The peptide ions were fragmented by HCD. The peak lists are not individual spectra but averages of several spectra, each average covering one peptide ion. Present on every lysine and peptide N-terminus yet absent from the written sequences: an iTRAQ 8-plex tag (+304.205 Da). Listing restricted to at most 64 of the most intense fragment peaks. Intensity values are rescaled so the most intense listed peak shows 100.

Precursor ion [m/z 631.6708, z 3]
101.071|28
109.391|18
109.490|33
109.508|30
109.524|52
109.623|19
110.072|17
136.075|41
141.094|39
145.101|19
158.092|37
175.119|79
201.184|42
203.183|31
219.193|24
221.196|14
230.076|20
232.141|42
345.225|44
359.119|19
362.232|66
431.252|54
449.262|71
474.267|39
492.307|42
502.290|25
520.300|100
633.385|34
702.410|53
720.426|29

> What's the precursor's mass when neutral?
Using (m/z − 1.00728) × 3, the mass is 1891.991 Da.

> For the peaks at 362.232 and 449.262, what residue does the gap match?
Delta = 87.030; match: serine (S) (residue mass 87.032).

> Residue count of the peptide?
16 amino acid residues.

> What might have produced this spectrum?
GSALSALQGTNDEIGR - 0.99

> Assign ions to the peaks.
101.071 -> Imm-Q; 158.092 -> y1-NH3; 175.119 -> y1; 230.076 -> ND internal; 232.141 -> y2; 345.225 -> y3; 359.119 -> NDE internal; 362.232 -> b1; 431.252 -> b2-H2O; 449.262 -> b2; 474.267 -> y4; 492.307 -> a3; 502.290 -> b3-H2O; 520.300 -> b3; 633.385 -> b4; 702.410 -> b5-H2O; 720.426 -> b5

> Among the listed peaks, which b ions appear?
b1, b2, b3, b4 and b5.

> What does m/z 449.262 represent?
The peak at m/z 449.262 comes from b2, that is, the first 2 residues (GS), charge 1+.

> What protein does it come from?
Elongation factor Tu, mitochondrial (TUFA, Q9ZT91), residues 228 to 243.

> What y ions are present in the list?
y1, y2, y3 and y4.